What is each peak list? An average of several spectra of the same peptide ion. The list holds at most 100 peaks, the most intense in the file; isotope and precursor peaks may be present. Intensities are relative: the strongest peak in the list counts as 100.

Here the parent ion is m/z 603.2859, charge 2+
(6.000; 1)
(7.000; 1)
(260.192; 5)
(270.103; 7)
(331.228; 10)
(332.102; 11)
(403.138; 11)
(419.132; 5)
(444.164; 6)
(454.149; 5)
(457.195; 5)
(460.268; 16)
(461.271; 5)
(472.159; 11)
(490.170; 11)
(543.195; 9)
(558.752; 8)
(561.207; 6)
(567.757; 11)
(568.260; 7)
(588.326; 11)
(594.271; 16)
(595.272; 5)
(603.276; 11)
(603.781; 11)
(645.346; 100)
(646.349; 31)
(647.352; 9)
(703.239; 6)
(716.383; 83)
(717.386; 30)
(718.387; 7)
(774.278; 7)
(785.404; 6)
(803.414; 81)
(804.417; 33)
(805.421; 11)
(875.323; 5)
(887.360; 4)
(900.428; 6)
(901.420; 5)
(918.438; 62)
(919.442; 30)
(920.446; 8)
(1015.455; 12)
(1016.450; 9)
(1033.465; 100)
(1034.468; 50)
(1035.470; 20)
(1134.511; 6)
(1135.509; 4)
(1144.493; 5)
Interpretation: ATDDSAGQEALK
Probability: 0.99
PTMs: none; Molecular formula: C48H80N14O22; Theoretical neutral mass: 1204.5572 Da; Order not shown by the fragments: L11-K12
Matched peaks: 1033.465 [y10], 645.346 [y6], 716.383 [y7], 803.414 [y8], 918.438 [y9], 1034.468 [y10 13C], 804.417 [y8 13C], 646.349 [y6 13C], 919.442 [y9 13C], 717.386 [y7 13C], 1035.470 [y10 13C2], 594.271 [prec-H2O^2], 460.268 [y4], 1015.455 [y10-H2O], 403.138 [b4], 472.159 [b5-H2O], 603.781 [prec^2 13C], 490.170 [b5], 588.326 [y5], 805.421 [y8 13C2], 603.276 [prec^2], 567.757 [y11^2], 332.102 [TDD internal], 331.228 [y3], 543.195 [b6-H2O], 1016.450 [y10-H2O 13C], 647.352 [y6 13C2], 558.752 [y11-H2O^2], 920.446 [y9 13C2], 270.103 [b3-H2O], 718.387 [y7 13C2], 568.260 [y11^2 13C], 785.404 [y8-H2O], 900.428 [y9-H2O], 1134.511 [y11], 561.207 [b6], 875.323 [b9], 461.271 [y4 13C], 260.192 [y2], 419.132 [TDDS internal], 901.420 [y9-NH3], 1135.509 [y11 13C]

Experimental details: This one is from Zea mays. Peptide fragmentation: CID.